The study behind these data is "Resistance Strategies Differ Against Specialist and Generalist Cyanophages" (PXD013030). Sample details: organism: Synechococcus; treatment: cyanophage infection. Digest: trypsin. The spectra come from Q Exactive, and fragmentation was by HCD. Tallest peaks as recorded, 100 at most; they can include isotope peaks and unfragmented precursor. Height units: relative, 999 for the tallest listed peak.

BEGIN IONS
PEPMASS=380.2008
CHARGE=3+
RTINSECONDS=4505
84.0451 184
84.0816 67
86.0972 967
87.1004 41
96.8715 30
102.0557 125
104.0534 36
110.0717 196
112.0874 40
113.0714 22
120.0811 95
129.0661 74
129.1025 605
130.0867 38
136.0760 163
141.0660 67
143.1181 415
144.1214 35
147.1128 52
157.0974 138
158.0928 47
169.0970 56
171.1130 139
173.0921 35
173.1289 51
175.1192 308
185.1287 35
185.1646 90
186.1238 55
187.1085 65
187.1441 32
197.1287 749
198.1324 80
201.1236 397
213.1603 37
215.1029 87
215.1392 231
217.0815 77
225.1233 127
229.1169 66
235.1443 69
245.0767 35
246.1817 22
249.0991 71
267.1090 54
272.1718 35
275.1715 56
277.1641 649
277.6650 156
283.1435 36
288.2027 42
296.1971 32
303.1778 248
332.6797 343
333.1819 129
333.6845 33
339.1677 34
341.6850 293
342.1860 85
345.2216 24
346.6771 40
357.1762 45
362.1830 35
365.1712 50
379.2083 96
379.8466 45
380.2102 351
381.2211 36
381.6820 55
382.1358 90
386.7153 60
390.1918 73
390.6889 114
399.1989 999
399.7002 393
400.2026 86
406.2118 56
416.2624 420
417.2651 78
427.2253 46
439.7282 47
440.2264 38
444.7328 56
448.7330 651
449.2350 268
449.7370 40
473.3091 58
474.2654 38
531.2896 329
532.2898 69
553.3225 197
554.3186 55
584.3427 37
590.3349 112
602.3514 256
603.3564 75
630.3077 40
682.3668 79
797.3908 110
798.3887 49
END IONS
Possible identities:
* ELVDEHLQR (99%)
Chemical formula: C48H79N15O17
Calculated mass: 1137.5778 Da
Error: +2.4 ppm
Matched intensity: 59%
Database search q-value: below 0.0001
Neutral mass: 1137.581 Da
Marked peaks:
175.1192 y1
303.1778 y2
416.2624 y3
553.3225 y4
277.1641 y4(2+)
682.3668 y5
341.6850 y5(2+)
797.3908 y6
399.1989 y6(2+)
448.7330 y7(2+)
158.0928 y1-NH3
332.6797 y5-H2O(2+)
390.1918 y6-H2O(2+)
390.6889 y6-NH3(2+)
439.7282 y7-H2O(2+)
225.1233 b2-H2O
102.0557 a1
215.1392 a2
185.1646 int. LV-CO
187.1085 int. VD-CO
213.1603 int. LV
215.1029 int. VD
217.0815 int. DE-CO
245.0767 int. DE
249.0991 int. EH-H2O
267.1090 int. EH
379.2083 int. HLQ
382.1358 int. DEH
84.0451 E-H2O immonium
86.0972 L/I immonium
110.0717 H immonium
112.0874 R-NH3 immonium
87.1004 L/I immonium isotope
277.6650 y4(2+) isotope
333.1819 y5-H2O(2+) isotope
333.6845 y5-H2O(2+) 2nd isotope
342.1860 y5(2+) isotope
399.7002 y6(2+) isotope
400.2026 y6(2+) 2nd isotope
417.2651 y3 isotope
440.2264 y7-H2O(2+) isotope
449.2350 y7(2+) isotope
449.7370 y7(2+) 2nd isotope
798.3887 y6 isotope